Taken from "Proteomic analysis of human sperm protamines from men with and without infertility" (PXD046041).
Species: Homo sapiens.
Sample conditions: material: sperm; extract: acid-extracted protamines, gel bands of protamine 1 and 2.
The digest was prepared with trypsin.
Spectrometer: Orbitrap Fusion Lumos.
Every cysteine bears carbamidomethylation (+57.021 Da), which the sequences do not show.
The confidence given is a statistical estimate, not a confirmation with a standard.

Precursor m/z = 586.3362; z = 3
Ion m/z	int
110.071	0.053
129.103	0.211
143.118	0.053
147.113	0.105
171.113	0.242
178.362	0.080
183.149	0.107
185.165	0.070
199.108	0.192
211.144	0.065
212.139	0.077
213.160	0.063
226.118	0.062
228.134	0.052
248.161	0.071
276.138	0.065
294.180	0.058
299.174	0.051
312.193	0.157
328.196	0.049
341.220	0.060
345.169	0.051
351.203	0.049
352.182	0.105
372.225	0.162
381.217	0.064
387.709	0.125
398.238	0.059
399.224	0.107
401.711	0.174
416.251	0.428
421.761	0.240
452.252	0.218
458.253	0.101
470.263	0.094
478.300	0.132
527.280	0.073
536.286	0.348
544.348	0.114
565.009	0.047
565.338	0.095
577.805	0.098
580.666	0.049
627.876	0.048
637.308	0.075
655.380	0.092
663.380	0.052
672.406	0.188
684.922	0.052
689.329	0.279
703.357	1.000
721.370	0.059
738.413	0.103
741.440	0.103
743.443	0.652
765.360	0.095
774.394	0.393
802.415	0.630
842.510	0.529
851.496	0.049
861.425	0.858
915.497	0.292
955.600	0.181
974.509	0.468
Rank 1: M[Oxidation]KNLEGIIVAQKPATK [0.99]
Modifications: oxidation on M1 | Chemical formula: C77H137N21O23S | Calculated mass: 1755.9917 Da | Matched intensity: 53% | Backbone bonds with an ion: 11 of 15 | Protein match: Transmembrane and coiled-coil domain-containing protein 2 (TMCO2, Q7Z6W1) | Residues: 140-155 | Protein's organism: Homo sapiens | Observed mass: 1755.987 Da | Order taken from the database: M1-K2, N3-L4, E5-G6, P13-A14
Fragment ions:
* 129.103 = y(1)-H2O
* 143.118 = int GI-CO
* 147.113 = y(1)
* 171.113 = int GI
* 185.165 = int IV-CO
* 212.139 = b(2)-CH4SO
* 213.160 = int IV
* 228.134 = int NL
* 248.161 = y(2)
* 276.138 = b(2)
* 299.174 = int VAQ
* 328.196 = y(6)-NH3^2
* 345.169 = b(6)^2
* 372.225 = y(7)^2
* 398.238 = y(4)-H2O
* 399.224 = y(4)-NH3
* 401.711 = b(7)^2
* 416.251 = y(4)
* 421.761 = y(8)^2
* 458.253 = b(8)^2
* 478.300 = y(9)^2
* 544.348 = y(5)
* 565.009 = precursor-CH4SO^3
* 580.666 = precursor-NH3^3
* 627.876 = y(12)^2
* 655.380 = y(6)-NH3
* 672.406 = y(6)
* 689.329 = b(6)
* 738.413 = b(7)-CH4SO
* 741.440 = y(14)^2
* 743.443 = y(7)
* 802.415 = b(7)
* 842.510 = y(8)
* 851.496 = b(8)-CH4SO
* 915.497 = b(8)
* 955.600 = y(9)